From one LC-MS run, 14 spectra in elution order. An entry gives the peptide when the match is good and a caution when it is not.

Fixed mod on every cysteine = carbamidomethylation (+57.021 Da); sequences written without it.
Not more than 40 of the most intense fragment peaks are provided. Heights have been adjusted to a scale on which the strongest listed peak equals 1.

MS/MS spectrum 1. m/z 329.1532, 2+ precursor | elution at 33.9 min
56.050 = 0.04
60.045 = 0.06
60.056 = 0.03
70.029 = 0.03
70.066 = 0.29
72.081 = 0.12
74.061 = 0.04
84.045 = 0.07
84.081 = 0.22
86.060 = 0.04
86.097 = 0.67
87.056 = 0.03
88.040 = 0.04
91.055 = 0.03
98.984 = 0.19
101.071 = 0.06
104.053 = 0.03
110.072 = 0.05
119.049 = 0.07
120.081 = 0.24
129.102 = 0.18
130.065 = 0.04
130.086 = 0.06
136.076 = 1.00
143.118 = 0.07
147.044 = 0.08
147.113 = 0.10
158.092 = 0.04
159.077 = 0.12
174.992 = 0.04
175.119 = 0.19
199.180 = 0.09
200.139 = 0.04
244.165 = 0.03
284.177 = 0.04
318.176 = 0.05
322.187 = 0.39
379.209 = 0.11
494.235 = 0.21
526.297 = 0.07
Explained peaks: none made
Best match: none found

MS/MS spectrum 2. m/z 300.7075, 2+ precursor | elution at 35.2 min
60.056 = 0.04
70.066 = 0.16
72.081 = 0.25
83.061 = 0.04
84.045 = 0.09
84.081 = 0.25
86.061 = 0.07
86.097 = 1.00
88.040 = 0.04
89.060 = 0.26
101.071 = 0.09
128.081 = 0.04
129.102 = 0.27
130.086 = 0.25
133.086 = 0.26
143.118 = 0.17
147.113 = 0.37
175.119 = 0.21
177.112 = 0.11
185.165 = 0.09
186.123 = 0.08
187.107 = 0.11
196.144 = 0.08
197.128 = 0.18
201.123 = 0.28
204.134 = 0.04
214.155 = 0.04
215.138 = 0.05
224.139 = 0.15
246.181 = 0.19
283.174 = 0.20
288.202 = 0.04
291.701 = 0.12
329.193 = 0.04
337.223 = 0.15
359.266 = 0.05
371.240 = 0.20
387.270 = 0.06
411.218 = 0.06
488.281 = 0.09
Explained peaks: none made
Best match: none found

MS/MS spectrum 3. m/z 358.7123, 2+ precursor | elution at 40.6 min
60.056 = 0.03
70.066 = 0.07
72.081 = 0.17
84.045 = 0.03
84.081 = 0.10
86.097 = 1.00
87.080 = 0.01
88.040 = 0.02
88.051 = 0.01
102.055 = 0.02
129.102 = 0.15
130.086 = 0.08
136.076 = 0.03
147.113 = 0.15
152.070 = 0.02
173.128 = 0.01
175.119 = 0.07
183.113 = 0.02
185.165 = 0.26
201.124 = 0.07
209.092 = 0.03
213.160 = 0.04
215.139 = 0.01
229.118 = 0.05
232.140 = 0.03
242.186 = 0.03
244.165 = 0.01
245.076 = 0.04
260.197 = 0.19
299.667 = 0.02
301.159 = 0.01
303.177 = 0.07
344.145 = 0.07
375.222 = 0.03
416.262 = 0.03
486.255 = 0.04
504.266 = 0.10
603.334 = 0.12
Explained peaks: 175.119 (y1 +R), 232.140 (y2 +G), 303.177 (y3 +A), 201.124 (b2 +SL), 183.113 (b2-H2O), 173.128 (a2), 86.097 (L/I immonium)
Best match: SLRGAGR
Estimated probability: 45%
Competing matches: none

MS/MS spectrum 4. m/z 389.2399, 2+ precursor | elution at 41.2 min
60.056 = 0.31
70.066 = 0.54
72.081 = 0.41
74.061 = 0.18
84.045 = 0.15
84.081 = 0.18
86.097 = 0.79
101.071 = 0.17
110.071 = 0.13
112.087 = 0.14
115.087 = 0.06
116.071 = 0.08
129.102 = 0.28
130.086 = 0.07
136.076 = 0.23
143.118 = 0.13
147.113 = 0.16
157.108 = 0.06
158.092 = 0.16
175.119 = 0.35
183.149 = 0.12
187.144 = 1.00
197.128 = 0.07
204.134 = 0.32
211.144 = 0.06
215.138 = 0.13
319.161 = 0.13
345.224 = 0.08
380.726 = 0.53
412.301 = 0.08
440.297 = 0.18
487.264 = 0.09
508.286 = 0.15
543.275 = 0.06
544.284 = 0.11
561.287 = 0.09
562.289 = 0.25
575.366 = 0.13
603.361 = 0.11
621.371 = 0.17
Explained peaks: none made
Best match: unknown

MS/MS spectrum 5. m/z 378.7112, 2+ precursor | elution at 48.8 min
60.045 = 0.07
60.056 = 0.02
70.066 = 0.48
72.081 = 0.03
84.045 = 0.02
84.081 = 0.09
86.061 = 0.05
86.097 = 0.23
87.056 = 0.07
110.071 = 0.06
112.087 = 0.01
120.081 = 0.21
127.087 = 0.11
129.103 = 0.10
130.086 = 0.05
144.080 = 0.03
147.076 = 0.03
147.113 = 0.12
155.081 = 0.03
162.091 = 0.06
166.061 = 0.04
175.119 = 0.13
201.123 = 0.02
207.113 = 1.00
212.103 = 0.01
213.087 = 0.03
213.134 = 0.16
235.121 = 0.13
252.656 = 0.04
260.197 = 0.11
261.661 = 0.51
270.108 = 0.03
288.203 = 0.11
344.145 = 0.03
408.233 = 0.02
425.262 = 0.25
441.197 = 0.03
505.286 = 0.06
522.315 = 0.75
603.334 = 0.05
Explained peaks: none made
Best match: no confident match

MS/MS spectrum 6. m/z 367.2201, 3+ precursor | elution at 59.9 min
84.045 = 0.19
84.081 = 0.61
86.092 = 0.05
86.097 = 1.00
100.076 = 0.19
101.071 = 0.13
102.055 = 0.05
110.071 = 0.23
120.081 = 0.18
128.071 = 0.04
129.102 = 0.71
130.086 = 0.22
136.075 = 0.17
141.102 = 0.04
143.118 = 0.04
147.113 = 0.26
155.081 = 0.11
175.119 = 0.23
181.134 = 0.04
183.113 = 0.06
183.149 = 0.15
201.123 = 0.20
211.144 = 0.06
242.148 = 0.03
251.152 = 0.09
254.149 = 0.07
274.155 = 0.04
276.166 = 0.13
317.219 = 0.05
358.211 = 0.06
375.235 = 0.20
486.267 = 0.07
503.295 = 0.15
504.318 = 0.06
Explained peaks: none made
Best match: no peptide assigned

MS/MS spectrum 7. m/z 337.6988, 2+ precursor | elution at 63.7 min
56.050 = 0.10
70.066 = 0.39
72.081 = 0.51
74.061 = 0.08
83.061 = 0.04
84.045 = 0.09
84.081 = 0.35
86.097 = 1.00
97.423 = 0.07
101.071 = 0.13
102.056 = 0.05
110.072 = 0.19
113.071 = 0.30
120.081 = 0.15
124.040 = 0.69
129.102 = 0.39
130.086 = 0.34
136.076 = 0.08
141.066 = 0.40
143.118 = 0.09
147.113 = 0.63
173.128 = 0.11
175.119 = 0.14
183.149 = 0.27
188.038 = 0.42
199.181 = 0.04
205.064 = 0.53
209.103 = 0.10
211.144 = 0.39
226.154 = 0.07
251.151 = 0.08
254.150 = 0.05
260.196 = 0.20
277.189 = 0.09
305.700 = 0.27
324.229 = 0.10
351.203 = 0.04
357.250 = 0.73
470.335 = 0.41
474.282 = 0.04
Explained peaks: none made
Best match: none found

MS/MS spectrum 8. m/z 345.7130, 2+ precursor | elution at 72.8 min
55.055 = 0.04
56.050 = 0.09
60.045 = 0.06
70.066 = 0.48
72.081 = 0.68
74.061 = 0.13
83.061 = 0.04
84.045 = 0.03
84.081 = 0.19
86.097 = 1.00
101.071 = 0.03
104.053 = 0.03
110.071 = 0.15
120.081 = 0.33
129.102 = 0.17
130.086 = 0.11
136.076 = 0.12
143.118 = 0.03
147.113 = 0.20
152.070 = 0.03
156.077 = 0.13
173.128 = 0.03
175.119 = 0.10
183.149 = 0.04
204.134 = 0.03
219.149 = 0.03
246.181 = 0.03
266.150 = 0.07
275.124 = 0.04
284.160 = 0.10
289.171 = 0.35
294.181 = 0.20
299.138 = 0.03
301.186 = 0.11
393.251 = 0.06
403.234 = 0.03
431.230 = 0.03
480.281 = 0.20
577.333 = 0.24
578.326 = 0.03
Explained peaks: none made
Best match: no peptide assigned

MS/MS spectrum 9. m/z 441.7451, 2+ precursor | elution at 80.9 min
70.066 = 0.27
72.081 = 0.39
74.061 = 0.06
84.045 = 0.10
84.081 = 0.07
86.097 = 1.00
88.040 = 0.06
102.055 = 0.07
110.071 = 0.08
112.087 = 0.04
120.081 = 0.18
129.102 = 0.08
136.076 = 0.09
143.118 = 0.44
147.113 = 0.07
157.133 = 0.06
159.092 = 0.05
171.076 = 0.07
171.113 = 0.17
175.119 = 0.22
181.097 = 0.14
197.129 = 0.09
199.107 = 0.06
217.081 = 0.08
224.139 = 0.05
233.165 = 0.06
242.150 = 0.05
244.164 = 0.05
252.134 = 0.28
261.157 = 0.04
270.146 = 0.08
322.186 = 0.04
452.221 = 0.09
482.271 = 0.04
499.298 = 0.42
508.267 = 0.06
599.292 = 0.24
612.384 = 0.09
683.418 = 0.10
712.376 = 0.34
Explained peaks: 175.119 (y1 +R), 452.221 (y3 +NY), 599.292 (y4 +F), 712.376 (y5 +L), 171.113 (b2 +AV), 143.118 (a2), 233.165 (LF-CO internal), 261.157 (LF internal), 72.081 (V immonium), 86.097 (L/I immonium), 112.087 (R-NH3 immonium), 120.081 (F immonium), 136.076 (Y immonium)
Best match: AVLFNYR
Estimated probability: 55%
Competing matches: none

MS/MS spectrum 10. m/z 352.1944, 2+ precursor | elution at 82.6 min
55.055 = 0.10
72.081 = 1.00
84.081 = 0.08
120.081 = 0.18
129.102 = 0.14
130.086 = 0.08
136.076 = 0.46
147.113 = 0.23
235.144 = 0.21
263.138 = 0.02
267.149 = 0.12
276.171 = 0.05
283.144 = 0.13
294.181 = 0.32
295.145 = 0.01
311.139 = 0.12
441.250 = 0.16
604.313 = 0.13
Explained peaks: none made
Best match: not identified

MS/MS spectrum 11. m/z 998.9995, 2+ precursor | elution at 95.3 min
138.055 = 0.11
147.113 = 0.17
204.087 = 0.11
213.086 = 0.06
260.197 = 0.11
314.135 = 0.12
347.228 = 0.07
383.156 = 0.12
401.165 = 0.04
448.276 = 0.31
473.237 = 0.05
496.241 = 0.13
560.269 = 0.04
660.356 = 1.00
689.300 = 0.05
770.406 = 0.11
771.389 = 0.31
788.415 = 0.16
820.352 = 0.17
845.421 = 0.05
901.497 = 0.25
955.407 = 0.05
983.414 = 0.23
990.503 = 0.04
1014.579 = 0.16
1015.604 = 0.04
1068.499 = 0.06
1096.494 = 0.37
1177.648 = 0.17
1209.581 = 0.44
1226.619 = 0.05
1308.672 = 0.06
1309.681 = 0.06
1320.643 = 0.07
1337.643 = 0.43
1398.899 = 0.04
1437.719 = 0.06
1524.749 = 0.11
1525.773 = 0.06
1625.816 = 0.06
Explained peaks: none made
Best match: unassigned

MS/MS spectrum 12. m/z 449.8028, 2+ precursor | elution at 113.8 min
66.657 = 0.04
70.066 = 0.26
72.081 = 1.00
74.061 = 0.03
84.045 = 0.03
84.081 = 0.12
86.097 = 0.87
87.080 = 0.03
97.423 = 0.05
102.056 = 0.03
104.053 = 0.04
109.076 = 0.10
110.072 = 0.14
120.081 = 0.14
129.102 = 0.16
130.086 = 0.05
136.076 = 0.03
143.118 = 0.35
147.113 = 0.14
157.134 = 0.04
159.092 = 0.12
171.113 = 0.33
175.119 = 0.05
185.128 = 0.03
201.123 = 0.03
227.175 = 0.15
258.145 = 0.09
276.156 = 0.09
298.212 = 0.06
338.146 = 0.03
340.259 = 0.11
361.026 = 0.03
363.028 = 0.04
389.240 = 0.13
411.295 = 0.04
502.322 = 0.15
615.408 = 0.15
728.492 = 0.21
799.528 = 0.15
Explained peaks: 147.113 (y1 +K), 276.156 (y2 +E), 389.240 (y3 +L), 502.322 (y4 +L), 615.408 (y5 +L), 728.492 (y6 +L), 799.528 (y7 +A), 171.113 (b2 +VA), 129.102 (y1-H2O), 130.086 (y1-NH3), 258.145 (y2-H2O), 143.118 (a2), 157.134 (AL-CO internal), 185.128 (AL internal), 227.175 (LL internal), 298.212 (ALL internal), 340.259 (LLL internal), 411.295 (ALLL internal), 72.081 (V immonium), 84.045 (E-H2O immonium), 84.081 (K-NH3 immonium), 86.097 (L/I immonium), 102.056 (E immonium)
Best match: VALLLLEK
Estimated probability: 99%
Competing matches: none
Mods: none | Share of listed intensity explained: 79% | Bonds covered: 7 of 7 | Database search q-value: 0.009 | Residues the ladder does not order: none

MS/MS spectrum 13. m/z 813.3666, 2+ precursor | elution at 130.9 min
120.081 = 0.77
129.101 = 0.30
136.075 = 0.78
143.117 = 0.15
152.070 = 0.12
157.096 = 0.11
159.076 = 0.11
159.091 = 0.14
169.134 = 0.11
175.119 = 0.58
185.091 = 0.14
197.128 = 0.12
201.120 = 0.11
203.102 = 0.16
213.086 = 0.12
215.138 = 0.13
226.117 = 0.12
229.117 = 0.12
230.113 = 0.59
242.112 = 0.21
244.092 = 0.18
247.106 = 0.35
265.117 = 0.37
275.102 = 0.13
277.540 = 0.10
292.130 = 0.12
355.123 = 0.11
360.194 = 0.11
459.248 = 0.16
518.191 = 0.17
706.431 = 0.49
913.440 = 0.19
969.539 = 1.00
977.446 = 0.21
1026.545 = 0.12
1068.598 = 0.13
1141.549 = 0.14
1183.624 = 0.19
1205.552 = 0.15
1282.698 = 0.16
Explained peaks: none made
Best match: unassigned

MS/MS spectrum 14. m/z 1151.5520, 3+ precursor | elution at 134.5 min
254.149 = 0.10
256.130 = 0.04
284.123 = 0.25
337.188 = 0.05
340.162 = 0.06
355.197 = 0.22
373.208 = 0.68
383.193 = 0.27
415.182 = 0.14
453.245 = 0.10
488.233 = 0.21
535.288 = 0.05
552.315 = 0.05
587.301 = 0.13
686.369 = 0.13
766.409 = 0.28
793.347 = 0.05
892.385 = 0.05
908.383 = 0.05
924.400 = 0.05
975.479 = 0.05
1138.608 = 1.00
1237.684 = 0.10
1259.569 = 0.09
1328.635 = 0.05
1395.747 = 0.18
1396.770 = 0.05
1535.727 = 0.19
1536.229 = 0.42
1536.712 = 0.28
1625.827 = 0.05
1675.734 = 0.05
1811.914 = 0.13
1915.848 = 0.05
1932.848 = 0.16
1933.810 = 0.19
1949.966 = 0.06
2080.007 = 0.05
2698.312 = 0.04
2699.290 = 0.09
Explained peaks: none made
Best match: no reliable match

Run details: Sample from Mus musculus. Sample conditions: material: inferior vena cava tissue; time: postoperative day 7. The proteins had been digested by trypsin. The mass spectrometer used for acquisition was Q Exactive HF.